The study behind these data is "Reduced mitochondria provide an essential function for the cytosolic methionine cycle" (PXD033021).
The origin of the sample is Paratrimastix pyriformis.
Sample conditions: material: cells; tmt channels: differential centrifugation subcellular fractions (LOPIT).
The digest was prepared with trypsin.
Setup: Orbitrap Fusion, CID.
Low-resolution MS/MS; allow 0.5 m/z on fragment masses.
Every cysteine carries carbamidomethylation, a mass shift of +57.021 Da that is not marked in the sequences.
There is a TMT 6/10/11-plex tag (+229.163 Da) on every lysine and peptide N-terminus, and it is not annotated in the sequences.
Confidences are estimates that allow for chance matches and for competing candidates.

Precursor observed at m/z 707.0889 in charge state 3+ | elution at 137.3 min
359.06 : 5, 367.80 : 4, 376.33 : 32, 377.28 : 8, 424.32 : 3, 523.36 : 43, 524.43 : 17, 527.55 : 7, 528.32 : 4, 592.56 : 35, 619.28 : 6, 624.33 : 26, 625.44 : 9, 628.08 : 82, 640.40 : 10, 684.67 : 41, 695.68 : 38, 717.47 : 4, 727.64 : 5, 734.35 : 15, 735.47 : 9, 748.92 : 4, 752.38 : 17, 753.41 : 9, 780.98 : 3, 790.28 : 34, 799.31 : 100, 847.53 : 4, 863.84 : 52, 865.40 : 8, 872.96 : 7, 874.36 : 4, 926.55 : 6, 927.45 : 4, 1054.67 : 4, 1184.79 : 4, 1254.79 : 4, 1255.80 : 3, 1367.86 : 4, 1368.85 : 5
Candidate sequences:
#1 LALLSAQQEALQTFK (prob. 99%)
PTMs: only the fixed ones
Precursor mass error: -0.3 ppm
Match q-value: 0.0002
Neutral mass: 2118.245 Da
Ion assignments: {"y1": 376.33, "y2": 523.36, "y3": 624.33, "y4": 752.38, "y5": 865.40, "b4": 640.40, "b5": 727.64, "b7": 926.55, "b8": 1054.67, "b9++": 592.56, "b10": 1254.79, "b10++": 628.08, "b11": 1367.86, "b11++": 684.67, "b13++": 799.31, "y4-H2O": 734.35, "y5-H2O": 847.53, "b13-H2O++": 790.28, "b14-H2O++": 863.84, "y1 13C": 377.28, "y2 13C": 524.43, "y3 13C": 625.44, "y4-H2O 13C": 735.47, "y4 13C": 753.41, "b7 13C": 927.45, "b10 13C": 1255.80}